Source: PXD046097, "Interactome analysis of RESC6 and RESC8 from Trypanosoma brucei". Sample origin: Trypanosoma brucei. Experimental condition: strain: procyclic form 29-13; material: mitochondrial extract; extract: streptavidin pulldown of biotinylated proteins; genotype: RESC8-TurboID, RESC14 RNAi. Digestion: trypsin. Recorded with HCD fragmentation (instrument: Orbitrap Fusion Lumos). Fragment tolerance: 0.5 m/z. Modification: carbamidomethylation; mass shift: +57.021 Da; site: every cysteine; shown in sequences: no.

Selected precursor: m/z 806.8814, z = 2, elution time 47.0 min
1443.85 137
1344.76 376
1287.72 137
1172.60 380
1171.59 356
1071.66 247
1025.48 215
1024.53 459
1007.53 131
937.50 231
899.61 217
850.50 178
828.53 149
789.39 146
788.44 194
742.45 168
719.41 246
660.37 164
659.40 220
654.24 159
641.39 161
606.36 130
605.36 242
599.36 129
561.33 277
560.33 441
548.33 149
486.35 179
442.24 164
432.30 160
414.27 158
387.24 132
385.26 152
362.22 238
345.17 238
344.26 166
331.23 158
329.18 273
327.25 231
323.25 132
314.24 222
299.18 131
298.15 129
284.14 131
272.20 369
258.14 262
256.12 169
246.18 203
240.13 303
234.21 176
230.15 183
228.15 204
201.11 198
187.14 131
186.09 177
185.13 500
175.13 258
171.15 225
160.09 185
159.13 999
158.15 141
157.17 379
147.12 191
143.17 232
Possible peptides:
#1 LAEQFSSMNGWQSK 99%
Modified residues: none; Formula: C70H105N19O23S; Protein: Trichohyalin (Tb07.13M20.220, Q57YC0); Species: Trypanosoma brucei
Fragment assignments: {"147.12": "y1 +K", "234.21": "y2 +S", "362.22": "y3 +Q", "548.33": "y4 +W", "605.36": "y5 +G", "719.41": "y6 +N", "850.50": "y7 +M", "937.50": "y8 +S", "1024.53": "y9 +S", "1171.59": "y10 +F", "185.13": "b2 +LA", "314.24": "b3 +E", "442.24": "b4 +Q", "344.26": "y3-H2O", "1007.53": "y9-NH3", "659.40": "b6-NH3", "157.17": "a2", "414.27": "a4", "159.13": "imm(W)", "1025.48": "y9 13C"}